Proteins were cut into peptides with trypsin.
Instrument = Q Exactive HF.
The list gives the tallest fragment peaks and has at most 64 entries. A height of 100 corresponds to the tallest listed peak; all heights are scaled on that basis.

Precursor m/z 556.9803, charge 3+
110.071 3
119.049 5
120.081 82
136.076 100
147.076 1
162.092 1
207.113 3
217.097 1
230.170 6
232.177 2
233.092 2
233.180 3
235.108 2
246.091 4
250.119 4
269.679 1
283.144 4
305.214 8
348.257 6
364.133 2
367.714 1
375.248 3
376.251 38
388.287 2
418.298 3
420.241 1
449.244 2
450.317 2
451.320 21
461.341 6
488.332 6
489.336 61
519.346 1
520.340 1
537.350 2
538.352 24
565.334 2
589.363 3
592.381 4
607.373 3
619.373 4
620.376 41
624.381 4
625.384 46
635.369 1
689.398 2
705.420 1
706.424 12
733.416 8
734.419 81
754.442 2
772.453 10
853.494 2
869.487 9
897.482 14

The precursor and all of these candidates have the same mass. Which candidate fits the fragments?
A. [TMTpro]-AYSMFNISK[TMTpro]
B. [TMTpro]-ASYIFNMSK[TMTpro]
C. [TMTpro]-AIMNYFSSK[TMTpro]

[TMTpro]-AIMNYFSSK[TMTpro], listed as C. The number of matched b and y ions is 4 for A, 4 for B and 10 for C.

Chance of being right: 0.99
What each peak is:
m/z 120.081: imm. F
m/z 136.076: imm. Y
m/z 207.113: internal FS-CO
m/z 217.097: internal FS-H2O
m/z 235.108: internal FS
m/z 246.091: internal MN
m/z 269.679: y2^2
m/z 305.214: whole tag
m/z 348.257: a1
m/z 376.251: b1
m/z 451.320: y1
m/z 461.341: a2
m/z 489.336: b2
m/z 520.340: y2-H2O
m/z 538.352: y2
m/z 592.381: a3
m/z 607.373: y3-H2O
m/z 620.376: b3
m/z 625.384: y3
m/z 706.424: a4
m/z 734.419: b4
m/z 754.442: y4-H2O
m/z 772.453: y4
m/z 869.487: a5
m/z 897.482: b5